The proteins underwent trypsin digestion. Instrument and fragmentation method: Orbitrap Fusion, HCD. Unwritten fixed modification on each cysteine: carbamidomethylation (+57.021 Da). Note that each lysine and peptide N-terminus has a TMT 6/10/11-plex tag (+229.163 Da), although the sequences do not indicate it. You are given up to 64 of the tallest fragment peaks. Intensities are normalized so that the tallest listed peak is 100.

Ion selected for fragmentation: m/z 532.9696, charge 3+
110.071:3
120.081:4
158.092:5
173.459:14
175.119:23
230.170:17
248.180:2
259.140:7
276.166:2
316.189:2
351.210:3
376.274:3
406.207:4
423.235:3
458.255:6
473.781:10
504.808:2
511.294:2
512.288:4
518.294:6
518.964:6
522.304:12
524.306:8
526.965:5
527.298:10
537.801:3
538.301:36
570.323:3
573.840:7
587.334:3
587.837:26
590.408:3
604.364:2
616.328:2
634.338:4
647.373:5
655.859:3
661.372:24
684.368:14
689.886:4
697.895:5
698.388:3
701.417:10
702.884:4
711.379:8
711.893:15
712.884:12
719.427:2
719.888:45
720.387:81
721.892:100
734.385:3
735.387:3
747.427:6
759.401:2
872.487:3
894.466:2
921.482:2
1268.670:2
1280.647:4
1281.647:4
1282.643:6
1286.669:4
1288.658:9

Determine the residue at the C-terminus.
Arginine [R].

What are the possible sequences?
GGNMKEVFTR (prob. 99%)

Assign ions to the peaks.
538.301,b6²⁺
587.837,b7²⁺
661.372,b8²⁺
175.119,y1
230.170,tag ion
711.893,b9²⁺
522.304,y4
473.781,b5²⁺
527.298,precursor-NH3³⁺
259.140,y2-NH3
458.255,b3
526.965,precursor-H2O³⁺
158.092,y1-NH3
120.081,Imm-F
406.207,y3-NH3
702.884,b9-H2O²⁺
570.323,y7²⁺
423.235,y3
655.859,y9²⁺
276.166,y2
504.808,y6²⁺

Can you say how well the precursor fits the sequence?
The mass error is +0.6 ppm, as the calculated m/z is 532.9693.

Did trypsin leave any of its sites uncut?
1, located after K5.

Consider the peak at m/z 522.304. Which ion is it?
m/z 522.304 is assigned as y4, that is, the last 4 residues (VFTR), charge 1+.

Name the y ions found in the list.
y1, y2, y3, y4, y6, y7 and y9.